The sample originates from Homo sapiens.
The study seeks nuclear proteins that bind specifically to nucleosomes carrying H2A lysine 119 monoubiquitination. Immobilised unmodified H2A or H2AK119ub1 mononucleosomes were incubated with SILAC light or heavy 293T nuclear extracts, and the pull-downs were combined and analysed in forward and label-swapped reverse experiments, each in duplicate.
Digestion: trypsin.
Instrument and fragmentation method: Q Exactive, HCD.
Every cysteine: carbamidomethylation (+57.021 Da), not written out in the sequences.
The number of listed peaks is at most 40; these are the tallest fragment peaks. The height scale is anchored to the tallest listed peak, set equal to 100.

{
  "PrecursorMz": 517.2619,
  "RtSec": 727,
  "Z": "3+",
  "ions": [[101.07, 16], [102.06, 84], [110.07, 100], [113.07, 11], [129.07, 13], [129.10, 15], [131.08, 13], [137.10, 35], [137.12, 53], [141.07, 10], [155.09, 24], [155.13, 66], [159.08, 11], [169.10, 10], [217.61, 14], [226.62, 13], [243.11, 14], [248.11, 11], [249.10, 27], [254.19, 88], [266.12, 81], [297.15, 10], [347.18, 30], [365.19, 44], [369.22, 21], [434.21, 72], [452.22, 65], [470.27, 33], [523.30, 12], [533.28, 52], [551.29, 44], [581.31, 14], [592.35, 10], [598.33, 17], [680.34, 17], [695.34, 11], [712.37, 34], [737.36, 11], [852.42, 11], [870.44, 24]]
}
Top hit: HQVSVEGTNQTDVK[+8.0142], 99%
Modified residues: a heavy SILAC label on K14
Precursor error: +1.0 ppm
Intensity explained: 90%
Protein match: Mediator of DNA damage checkpoint protein 1 (MDC1, Q14676)
Species: Homo sapiens
Observed mass: 1548.764 Da
Order not fixed by the main ion series: H1-Q2
Peaks accounted for: 155.13: y1; 254.19: y2; 369.22: y3; 470.27: y4; 598.33: y5; 712.37: y6; 870.44: y8; 266.12: b2; 365.19: b3; 452.22: b4; 226.62: b4++; 551.29: b5; 680.34: b6; 737.36: b7; 137.12: y1-H2O; 581.31: y5-NH3; 695.34: y6-NH3; 852.42: y8-H2O; 248.11: b2-H2O; 249.10: b2-NH3; 347.18: b3-H2O; 434.21: b4-H2O; 217.61: b4-H2O++; 533.28: b5-H2O; 523.30: a5; 131.08: GT-CO internal; 141.07: GT-H2O internal; 159.08: GT internal; 243.11: NQ internal; 101.07: immonium Q; 102.06: immonium E; 110.07: immonium H